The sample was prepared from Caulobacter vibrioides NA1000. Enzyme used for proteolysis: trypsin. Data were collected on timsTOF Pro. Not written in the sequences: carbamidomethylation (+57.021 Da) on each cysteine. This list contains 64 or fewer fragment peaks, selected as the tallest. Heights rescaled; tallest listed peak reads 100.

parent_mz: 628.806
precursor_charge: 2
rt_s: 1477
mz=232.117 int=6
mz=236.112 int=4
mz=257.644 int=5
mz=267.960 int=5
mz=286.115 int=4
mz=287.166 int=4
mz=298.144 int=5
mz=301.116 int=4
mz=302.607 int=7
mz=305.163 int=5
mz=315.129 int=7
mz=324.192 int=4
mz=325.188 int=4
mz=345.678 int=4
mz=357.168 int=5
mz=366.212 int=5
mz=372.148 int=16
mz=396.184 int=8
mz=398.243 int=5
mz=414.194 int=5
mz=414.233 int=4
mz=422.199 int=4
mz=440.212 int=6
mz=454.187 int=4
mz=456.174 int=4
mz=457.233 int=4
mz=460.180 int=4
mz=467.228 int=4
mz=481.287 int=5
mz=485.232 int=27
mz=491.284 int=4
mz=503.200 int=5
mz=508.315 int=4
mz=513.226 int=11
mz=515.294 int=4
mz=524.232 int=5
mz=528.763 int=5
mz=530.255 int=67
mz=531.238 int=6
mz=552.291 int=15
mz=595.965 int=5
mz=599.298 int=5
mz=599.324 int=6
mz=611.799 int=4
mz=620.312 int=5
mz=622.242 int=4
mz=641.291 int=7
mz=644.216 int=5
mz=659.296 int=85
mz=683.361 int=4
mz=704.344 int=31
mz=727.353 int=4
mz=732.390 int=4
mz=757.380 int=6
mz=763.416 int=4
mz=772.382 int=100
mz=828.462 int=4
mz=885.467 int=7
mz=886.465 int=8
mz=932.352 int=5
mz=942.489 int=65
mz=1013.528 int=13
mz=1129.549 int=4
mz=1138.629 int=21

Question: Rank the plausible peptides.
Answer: GADAGLIEPEER, near certain

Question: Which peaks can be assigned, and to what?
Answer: 315.129 is b_4 | 372.148 is b_5 | 467.228 is b_6-H2O | 485.232 is b_6 | 513.226 is y_4-NH3 | 530.255 is y_4 | 641.291 is y_5-H2O | 659.296 is y_5 | 727.353 is b_8 | 772.382 is y_6 | 885.467 is y_7 | 886.465 is y_7 isotope | 942.489 is y_8 | 1013.528 is y_9

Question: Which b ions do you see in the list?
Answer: b4, b5, b6 and b8.